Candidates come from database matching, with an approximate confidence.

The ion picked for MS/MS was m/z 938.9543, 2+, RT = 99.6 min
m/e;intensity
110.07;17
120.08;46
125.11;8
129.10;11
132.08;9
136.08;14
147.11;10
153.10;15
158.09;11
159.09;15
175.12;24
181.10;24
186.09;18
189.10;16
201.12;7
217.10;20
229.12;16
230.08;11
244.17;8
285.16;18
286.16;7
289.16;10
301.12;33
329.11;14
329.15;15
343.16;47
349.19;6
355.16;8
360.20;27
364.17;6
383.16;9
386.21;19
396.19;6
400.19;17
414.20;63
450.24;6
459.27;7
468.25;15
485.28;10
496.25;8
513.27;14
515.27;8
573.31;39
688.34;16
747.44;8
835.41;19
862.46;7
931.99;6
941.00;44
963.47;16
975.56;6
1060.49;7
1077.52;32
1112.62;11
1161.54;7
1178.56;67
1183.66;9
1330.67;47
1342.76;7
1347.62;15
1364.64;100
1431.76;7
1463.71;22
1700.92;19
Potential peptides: {"LDNAVWTNQFDNVANR": 0.99}
Modified residues: none
Molecular formula: C81H121N25O27
Error: +4.1 ppm
Intensity explained: 67%
Backbone bonds with an ion: 14 of 15
Organism: Candida albicans
Measured neutral mass: 1875.894 Da
Stretches of unproven order: L1-D2
What each peak is: [(120.08, "Imm-F"), (158.09, "y1-NH3+"), (159.09, "Imm-W"), (175.12, "y1+"), (186.09, "int. NA"), (201.12, "a2+"), (229.12, "b2+"), (230.08, "int. DN"), (285.16, "int. NAV"), (286.16, "int. VW"), (289.16, "y2+"), (301.12, "int. DNA"), (329.15, "int. DNV"), (343.16, "b3+"), (360.20, "y3+"), (386.21, "a4+"), (396.19, "b4-H2O+"), (400.19, "int. DNAV"), (414.20, "b4+"), (459.27, "y4+"), (485.28, "a5+"), (496.25, "b5-NH3+"), (513.27, "b5+"), (573.31, "y5+"), (688.34, "y6+"), (835.41, "y7+"), (963.47, "y8+"), (1060.49, "y9-NH3+"), (1077.52, "y9+"), (1161.54, "y10-NH3+"), (1178.56, "y10+"), (1347.62, "y11-NH3+"), (1364.64, "y11+"), (1463.71, "y12+")]

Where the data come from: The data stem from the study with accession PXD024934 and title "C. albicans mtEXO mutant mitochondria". Taxon: Candida albicans. Sample details: material: isolated mitochondria; extract: FASP trypsin digest. The protein sample was treated with trypsin for digestion. Acquisition details: instrument LTQ Orbitrap Elite, fragmentation HCD.